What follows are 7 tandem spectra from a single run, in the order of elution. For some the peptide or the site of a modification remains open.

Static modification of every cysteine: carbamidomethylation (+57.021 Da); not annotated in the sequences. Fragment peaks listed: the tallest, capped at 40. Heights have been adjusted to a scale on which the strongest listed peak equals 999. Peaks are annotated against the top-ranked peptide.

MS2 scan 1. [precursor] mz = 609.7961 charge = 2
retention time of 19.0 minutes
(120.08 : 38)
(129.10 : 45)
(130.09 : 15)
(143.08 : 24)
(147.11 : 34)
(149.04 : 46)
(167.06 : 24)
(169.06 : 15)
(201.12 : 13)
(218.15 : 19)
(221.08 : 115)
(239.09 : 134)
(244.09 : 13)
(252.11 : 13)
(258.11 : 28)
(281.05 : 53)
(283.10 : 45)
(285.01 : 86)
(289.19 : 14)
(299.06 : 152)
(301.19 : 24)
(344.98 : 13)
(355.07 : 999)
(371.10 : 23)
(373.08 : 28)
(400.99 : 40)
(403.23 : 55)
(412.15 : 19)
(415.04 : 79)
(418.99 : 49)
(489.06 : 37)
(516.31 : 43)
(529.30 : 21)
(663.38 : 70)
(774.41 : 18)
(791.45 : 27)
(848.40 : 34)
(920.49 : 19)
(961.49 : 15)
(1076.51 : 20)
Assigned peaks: y1 +K 147.11, y7 848.40, y8 +L 961.49, y9 +D 1076.51, b2 +AA 143.08, b3 +D 258.11, y1-H2O 129.10, y1-NH3 130.09
Best match: AADLDDEQLTK (90%)

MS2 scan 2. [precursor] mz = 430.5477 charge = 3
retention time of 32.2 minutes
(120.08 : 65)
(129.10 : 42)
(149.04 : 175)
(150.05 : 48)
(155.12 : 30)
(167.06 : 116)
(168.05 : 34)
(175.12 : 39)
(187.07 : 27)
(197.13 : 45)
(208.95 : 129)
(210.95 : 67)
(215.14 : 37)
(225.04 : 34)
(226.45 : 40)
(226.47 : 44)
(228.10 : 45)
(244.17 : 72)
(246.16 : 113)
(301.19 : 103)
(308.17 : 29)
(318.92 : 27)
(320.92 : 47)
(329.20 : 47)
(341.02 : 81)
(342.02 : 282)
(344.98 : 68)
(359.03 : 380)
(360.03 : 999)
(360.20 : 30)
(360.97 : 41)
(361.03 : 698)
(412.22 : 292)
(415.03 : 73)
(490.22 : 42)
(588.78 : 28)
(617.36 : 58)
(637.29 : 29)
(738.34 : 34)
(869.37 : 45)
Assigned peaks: y1 +R 175.12, y2 +A 246.16, y4 +ED 490.22, y5 +F 637.29, y6 +T 738.34, y7 +M 869.37, y10²⁺ +GLH 588.78, imm(F) 120.08
Best match: LGLHMTFEDAR (90%)

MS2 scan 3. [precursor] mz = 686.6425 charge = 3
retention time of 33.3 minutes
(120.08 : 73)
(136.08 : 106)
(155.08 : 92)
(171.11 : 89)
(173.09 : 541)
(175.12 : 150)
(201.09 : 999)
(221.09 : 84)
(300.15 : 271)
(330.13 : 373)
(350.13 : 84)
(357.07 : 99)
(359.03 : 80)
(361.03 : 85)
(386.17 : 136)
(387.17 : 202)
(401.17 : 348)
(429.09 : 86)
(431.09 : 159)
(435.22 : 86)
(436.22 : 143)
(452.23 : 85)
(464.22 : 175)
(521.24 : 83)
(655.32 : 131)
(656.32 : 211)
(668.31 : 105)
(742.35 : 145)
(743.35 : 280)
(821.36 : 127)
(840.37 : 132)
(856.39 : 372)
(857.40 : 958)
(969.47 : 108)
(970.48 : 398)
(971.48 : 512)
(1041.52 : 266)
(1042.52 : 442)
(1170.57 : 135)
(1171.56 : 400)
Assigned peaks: y1 +R 175.12, y13²⁺ 821.36
Best match: VTDTPMDCHLMIENPER (60%) / another sequence or form (40%)
Looks chimeric with: AEEAINSGFFER, 2+, precursor 685.32. Ions: b2 201.09, b3 330.13, b4 401.17, y5 655.32, y6 742.35, y7 856.39, y8 969.47

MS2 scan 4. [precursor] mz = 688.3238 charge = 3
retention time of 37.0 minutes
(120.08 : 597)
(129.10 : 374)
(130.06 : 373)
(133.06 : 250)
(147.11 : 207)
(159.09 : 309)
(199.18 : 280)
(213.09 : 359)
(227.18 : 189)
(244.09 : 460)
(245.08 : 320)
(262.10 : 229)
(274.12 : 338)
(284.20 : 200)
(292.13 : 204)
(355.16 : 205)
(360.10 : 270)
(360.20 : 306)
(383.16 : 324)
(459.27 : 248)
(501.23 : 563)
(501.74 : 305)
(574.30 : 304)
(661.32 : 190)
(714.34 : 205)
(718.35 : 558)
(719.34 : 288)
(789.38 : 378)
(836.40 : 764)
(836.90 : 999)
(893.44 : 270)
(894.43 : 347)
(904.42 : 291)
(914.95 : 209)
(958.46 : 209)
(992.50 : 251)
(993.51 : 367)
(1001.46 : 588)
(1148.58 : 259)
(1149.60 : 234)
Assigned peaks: y4 360.20, y5 +V 459.27, y6 +D 574.30, y7 +S 661.32, y8 +G 718.35, y9 +A 789.38, y10 +D 904.42, y11 +P 1001.46, y11²⁺ 501.23, int(DAG) 244.09, imm(W) 159.09
Best match: GWGATM(ox)VLTEPDAGSDVGAGR (90%)

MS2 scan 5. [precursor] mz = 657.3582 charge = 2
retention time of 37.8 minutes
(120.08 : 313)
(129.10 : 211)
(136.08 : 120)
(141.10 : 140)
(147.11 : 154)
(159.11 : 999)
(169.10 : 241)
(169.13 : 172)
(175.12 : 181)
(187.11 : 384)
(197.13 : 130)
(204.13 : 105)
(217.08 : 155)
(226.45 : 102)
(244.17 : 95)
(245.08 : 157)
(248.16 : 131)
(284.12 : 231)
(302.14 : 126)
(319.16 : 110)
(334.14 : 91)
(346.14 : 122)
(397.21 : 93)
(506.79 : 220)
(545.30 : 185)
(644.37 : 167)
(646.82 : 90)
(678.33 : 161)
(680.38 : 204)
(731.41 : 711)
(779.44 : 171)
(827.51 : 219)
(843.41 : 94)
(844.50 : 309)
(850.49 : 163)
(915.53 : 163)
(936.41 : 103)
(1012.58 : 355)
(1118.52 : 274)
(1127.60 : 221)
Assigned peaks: y1 +R 175.12, y5 545.30, y6 +V 644.37, y7 +S 731.41, y8 +I 844.50, y9 +A 915.53, y10 +P 1012.58, y10²⁺ 506.79, y11 +D 1127.60, b2 +SV 187.11, b3 +D 302.14, b2-H2O 169.10, b3-H2O 284.12, a2 159.11, int(DPAI) 397.21
Best match: SVDPAISVAALDR (99%)

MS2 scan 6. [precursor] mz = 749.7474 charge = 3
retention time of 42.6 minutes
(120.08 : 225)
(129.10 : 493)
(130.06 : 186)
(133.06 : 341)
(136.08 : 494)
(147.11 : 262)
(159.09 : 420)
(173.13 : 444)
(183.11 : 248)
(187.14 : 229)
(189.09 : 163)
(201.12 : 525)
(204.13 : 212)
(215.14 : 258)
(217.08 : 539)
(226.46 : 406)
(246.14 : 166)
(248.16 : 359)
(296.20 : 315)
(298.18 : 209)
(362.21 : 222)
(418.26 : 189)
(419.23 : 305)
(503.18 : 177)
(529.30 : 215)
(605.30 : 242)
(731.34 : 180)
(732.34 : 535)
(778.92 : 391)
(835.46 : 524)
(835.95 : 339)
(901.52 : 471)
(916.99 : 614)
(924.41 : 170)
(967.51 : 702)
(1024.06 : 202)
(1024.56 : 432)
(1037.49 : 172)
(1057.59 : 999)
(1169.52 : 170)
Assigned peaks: y1 +K 147.11, y2 +G 204.13, y4 +TL 418.26, y10 1057.59, y10²⁺ 529.30, y15²⁺ 778.92, y16²⁺ +L 835.46, y17²⁺ +Y 916.99, y18²⁺ +T 967.51, y19²⁺ +L 1024.06, b2 +VT 201.12, y1-H2O 129.10, b2-H2O 183.11, b3-H2O 296.20, a2 173.13, int(TL-CO) 187.14, int(TL) 215.14, imm(Y) 136.08, y19²⁺ isotope 1024.56
Best match: VTLTYLDQAGKPQTVDVTLGK (90%)

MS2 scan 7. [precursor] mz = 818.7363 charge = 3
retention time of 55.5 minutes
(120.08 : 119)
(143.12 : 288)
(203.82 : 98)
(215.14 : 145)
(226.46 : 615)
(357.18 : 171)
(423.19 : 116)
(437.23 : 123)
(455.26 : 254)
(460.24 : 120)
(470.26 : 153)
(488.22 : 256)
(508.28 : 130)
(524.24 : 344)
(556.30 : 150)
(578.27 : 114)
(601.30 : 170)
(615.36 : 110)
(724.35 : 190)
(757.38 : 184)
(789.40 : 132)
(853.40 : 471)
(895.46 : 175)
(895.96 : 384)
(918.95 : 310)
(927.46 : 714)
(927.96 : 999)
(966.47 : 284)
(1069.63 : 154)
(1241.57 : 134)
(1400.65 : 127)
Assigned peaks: y3 +M(ox)EK 423.19, y4 +T 524.24, y6 +TV 724.35, y7 +E 853.40, y8 +I 966.47, y11 +GSM 1241.57, y17²⁺ 927.46, b5 470.26, b6 +M 601.30, y4-CH4SO 460.24, y7-CH4SO 789.40, y17-CH4SO²⁺ 895.46, y17-NH3²⁺ 918.95, a2 143.12, int(IT) 215.14, int(PPFI) 455.26, imm(F) 120.08, y17²⁺ isotope 927.96
Best match: GLLDAMPPFITGGSMIETVTM(ox)EK (90%)

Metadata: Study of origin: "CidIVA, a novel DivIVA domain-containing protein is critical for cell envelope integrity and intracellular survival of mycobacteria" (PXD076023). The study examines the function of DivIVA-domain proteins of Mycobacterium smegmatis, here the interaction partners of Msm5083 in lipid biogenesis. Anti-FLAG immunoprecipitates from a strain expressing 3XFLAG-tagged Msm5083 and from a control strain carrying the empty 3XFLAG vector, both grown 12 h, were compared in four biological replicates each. The sample: organism: Mycobacterium smegmatis; material: cell lysate immunoprecipitate; treatment: anti-FLAG pull-down; time: 12 h growth. Proteins were proteolysed with trypsin. Mass spectrometer: orbitrap. Fragmentation method: HCD.